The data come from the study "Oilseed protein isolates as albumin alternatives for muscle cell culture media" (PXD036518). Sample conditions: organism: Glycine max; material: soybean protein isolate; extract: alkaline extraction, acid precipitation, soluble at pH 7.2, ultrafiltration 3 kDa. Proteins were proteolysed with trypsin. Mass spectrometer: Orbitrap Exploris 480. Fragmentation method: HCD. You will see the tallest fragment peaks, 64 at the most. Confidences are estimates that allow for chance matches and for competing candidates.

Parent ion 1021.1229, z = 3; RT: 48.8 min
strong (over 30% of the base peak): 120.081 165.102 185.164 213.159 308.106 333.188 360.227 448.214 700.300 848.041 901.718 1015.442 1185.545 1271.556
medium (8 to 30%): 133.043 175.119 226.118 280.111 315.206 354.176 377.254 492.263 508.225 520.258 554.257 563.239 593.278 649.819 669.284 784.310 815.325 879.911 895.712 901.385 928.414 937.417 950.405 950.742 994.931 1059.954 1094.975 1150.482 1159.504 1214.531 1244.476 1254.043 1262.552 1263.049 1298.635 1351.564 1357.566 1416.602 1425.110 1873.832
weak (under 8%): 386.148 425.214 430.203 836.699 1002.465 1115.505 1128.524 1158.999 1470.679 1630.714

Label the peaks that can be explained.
{"120.081": "F immonium", "133.043": "C(cam) immonium", "175.119": "y1", "185.164": "a2", "213.159": "b2", "226.118": "internal PQ", "280.111": "internal FC(cam)-CO", "308.106": "internal FC(cam)", "333.188": "y3", "354.176": "internal PQQ", "360.227": "b3", "386.148": "internal C(cam)PQ", "425.214": "internal PQQA", "430.203": "y4-H2O", "448.214": "y4", "492.263": "a4", "508.225": "y9^2", "520.258": "b4", "554.257": "internal PQQAE", "563.239": "y5", "593.278": "y11^2", "649.819": "y12^2", "669.284": "internal PQQAED", "700.300": "y6", "815.325": "y7", "879.911": "y16^2", "901.385": "y24^3", "901.718": "y24^3 iso1", "928.414": "y8", "937.417": "y17^2", "950.405": "y25^3", "950.742": "y25^3 iso1", "994.931": "y18^2", "1015.442": "y9", "1094.975": "y20^2", "1115.505": "b20-NH3^2", "1128.524": "y10", "1150.482": "y21-NH3^2", "1158.999": "y21^2", "1159.504": "y21^2 iso1", "1185.545": "y11", "1262.552": "y23-H2O^2", "1263.049": "y23-NH3^2", "1271.556": "y23^2", "1298.635": "y12", "1351.564": "y24^2", "1416.602": "y25-NH3^2", "1425.110": "y25^2", "1470.679": "y14", "1630.714": "y15", "1873.832": "y17"}

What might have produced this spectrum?
LVFC(cam)PQQAEDDKC(cam)GDIGISIDHDDGTR (0.99)